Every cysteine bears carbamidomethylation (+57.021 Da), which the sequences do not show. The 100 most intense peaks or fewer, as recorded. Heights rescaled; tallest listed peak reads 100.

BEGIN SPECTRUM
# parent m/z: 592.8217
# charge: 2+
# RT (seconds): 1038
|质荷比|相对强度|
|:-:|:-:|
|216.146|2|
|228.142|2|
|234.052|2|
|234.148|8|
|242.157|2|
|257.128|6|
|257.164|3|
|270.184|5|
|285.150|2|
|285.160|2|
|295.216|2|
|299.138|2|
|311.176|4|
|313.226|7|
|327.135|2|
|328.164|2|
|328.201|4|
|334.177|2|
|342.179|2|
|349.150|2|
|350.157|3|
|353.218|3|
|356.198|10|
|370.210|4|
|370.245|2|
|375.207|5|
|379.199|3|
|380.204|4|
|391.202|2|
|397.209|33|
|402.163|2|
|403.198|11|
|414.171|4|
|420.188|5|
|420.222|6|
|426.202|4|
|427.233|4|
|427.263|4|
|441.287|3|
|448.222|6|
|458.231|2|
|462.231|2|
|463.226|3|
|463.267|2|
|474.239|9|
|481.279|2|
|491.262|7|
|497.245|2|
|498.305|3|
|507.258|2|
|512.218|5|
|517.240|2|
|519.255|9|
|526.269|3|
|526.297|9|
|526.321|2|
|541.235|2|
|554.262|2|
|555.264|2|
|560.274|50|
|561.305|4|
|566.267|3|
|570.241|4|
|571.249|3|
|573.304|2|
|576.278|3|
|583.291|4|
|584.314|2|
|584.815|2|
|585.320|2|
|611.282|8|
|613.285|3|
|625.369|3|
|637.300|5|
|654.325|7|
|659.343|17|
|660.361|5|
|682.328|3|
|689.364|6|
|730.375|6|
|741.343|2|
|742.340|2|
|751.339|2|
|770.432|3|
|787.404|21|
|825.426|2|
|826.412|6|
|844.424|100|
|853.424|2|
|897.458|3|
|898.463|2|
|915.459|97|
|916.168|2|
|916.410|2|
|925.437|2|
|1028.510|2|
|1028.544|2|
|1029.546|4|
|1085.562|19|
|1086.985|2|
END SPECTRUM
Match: VGLAGGAVYYSK
Confidence: high, 99%
Modifications: none; Calculated monoisotopic mass: 1183.6237 Da; Precursor mass error: +4.3 ppm; Bonds covered: 10 of 11
Peaks accounted for: y8 844.424 | y9 915.459 | y4 560.274 | y3 397.209 | y7 787.404 | y11 1085.562 | y5 659.343 | b7 526.297 | y2 234.148 | y6 730.375 | y8-H2O 826.412 | b3 270.184 | VYY internal 426.202 | y9-H2O 897.458 | b8 625.369 | a7 498.305 | b9-H2O 770.432 | y3-H2O 379.199 | y10 1028.544 | YY internal 327.135 | y9-H2O iso1 898.463 | GAVY internal 391.202 | precursor-NH3++ 584.314 | AVYY internal 497.245 | precursor-NH3++ iso1 584.815 | AVY internal 334.177 | YY-CO internal 299.138 | precursor-NH3++ iso2 585.320 | y9++ 458.231

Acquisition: Enzymatic digestion was performed using trypsin. Mass spectrometer used: timsTOF Pro.